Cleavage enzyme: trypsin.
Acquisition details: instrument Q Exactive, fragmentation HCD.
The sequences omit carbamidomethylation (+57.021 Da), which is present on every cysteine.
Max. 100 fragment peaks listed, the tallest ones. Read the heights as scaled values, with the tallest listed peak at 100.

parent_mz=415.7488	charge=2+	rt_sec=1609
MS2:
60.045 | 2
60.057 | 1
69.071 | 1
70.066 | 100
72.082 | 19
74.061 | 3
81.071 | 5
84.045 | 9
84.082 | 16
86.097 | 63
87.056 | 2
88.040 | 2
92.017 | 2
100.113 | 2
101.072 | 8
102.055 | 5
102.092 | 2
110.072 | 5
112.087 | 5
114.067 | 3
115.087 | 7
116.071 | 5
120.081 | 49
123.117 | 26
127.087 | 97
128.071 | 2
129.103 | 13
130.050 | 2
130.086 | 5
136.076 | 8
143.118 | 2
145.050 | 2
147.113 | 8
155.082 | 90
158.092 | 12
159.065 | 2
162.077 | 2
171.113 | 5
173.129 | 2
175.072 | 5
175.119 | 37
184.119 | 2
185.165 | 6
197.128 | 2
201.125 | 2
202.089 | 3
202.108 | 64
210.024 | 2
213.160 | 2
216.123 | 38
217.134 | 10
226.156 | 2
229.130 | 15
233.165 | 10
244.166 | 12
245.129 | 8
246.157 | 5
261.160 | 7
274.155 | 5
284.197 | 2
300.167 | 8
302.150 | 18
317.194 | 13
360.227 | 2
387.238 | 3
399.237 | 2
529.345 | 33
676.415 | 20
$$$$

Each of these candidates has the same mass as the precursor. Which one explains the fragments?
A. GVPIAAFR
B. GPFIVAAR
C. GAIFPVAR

B, GPFIVAAR.

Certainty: 0.99
Fragment ions: 70.066 imm. P, 72.082 imm. V, 86.097 imm. L/I, 112.087 imm. R-NH3, 120.081 imm. F, 127.087 a2, 143.118 int. VA-CO, 155.082 b2, 158.092 y1-NH3, 171.113 int. VA, 175.119 y1, 185.165 int. IV-CO, 213.160 int. IV, 217.134 int. PF-CO, 229.130 y2-NH3, 233.165 int. FI-CO, 245.129 int. PF, 246.157 y2, 261.160 int. FI, 274.155 a3, 284.197 int. IVA, 300.167 y3-NH3, 302.150 b3, 317.194 y3, 360.227 int. FIV, 387.238 y7++, 399.237 y4-NH3, 529.345 y5, 676.415 y6